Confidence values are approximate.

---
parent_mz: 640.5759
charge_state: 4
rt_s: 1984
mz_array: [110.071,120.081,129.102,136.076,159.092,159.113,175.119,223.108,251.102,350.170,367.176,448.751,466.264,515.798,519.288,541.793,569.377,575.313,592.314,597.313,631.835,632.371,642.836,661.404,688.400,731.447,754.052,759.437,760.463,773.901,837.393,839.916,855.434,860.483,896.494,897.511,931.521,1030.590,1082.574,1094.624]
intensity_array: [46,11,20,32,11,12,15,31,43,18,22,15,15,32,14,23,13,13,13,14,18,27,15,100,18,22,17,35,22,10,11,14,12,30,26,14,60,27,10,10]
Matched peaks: y1 = 175.119, y5 = 661.404, y6 = 760.463, y11^2+ = 642.836, y13^2+ = 773.901, y14^2+ = 855.434, b7-18^2+ = 367.176, YVS internal = 350.170, immonium H = 110.071, immonium Y = 136.076
ID: QTAPLCHVYYVSDANHVPYLLR - 90%
Mods: none; Formula: C117H175N31O32S; Calculated mass: 2558.2740 Da; Mass error: +0.2 ppm; Bonds covered: 6 of 21; Protein: PDZ domain-containing protein (Amuc_2107, B2UPN8); Protein's organism: Akkermansia muciniphila; Measured neutral mass: 2558.274 Da; Order taken from the database: Q1-V8, Y10-V11, S12-H16, P18-L21

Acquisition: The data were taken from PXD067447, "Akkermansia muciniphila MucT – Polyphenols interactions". Sample organism: Akkermansia muciniphila ATCC BAA-835. Sample conditions: strain: MucT (ATCC BAA-835); material: cells; medium: basal medium; treatment: vehicle control; time: 21 h. Enzyme: trypsin. Spectra were acquired by HCD fragmentation; the instrument was Orbitrap Exploris 480.